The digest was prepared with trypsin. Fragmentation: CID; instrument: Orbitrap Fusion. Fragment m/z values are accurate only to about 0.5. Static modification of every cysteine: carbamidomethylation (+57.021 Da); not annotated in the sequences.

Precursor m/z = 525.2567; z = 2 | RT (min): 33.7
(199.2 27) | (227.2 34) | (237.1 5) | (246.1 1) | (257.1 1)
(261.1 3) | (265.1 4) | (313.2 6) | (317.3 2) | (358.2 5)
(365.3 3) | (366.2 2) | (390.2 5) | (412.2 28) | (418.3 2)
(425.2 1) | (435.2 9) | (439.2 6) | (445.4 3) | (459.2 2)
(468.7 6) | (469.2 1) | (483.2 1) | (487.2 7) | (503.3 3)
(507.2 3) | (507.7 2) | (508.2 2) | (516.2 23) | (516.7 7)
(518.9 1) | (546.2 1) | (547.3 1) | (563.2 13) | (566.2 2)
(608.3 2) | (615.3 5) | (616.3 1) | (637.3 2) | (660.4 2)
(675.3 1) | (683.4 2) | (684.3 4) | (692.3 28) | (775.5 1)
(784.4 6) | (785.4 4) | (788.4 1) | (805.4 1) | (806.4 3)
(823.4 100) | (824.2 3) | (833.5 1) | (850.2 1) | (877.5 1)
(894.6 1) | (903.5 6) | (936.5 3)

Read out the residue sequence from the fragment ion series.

The precursor at m/z 525.2567, charge 2+, has a neutral mass of 1048.499 Da.

y series, C-terminal residue first, counted from water plus a proton (19.018):
y(n) 435.2: +416.2 = a stretch of undetermined residues
y(n) 563.2: +128.0 = K/Q
y(n) 692.3: +129.1 = E
y(n) 823.4: +131.1 = M
y(n) 936.5: +113.1 = L/I
From the end of the y ladder to the whole peptide (MH+): 113.0 = L/I

Starting from a proton (1.007), the b series reads from the N-terminus:
b2 227.2: +226.2 = a gap, perhaps E + P, or L/I + L/I
b3 358.2: +131.0 = M
b4 487.2: +129.0 = E
b5 615.3: +128.1 = K/Q
b7 903.5: +288.2 = a gap, perhaps C(+57.02) + K/Q
From the final b ion to the whole peptide (MH+ minus water): 128.0 = K/Q

These steps get as far as LLME(K/Q)[gap 288.2](K/Q), leaving the gaps open. L stands for leucine or isoleucine, which have the same mass.

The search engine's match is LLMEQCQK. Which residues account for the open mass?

288.2 = C[+57.0215]Q (calculated 288.089)
The whole peptide comes to 1048.505 Da, against 1048.499 measured.

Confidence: 99%
Fragment ions: 199.2: a(2), 227.2: b(2), 358.2: b(3), 412.2: y(6) 2+, 435.2: y(3), 487.2: b(4), 516.2: prec-H2O 2+, 563.2: y(4), 615.3: b(5), 616.3: b(5) iso1, 692.3: y(5), 806.4: y(6)-NH3, 823.4: y(6), 824.2: y(6) iso1, 903.5: b(7), 936.5: y(7)